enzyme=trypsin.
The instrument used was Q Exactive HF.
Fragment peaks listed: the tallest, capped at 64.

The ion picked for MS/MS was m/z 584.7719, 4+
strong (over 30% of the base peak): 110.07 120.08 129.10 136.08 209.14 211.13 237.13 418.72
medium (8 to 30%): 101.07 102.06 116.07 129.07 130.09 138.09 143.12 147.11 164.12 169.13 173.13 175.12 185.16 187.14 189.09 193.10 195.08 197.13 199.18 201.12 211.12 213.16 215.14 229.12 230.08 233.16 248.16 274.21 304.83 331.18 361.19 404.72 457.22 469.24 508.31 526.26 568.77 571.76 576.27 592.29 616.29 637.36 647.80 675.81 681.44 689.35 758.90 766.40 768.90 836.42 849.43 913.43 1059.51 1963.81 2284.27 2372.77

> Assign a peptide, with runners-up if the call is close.
LHMHGIFTNDQEM[Oxidation]EEFLTK
Assignment confidence: 99%
Other contenders: none close

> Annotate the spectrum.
{"120.08": "Imm-F", "129.10": "y1-H2O", "110.07": "Imm-H", "418.72": "b7(2+)", "130.09": "y1-NH3", "147.11": "y1", "102.06": "Imm-E", "248.16": "y2", "647.80": "b11(2+)", "101.07": "Imm-Q", "913.43": "y7", "637.36": "y5", "576.27": "b5", "689.35": "b6", "116.07": "y2-NH3(2+)", "526.26": "b9(2+)", "766.40": "y6", "508.31": "y4", "469.24": "b8(2+)", "568.77": "p-CH4SO(4+)", "457.22": "y7(2+)", "836.42": "b7", "849.43": "y7-CH4SO"}

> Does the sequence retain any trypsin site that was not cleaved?
Zero missed sites.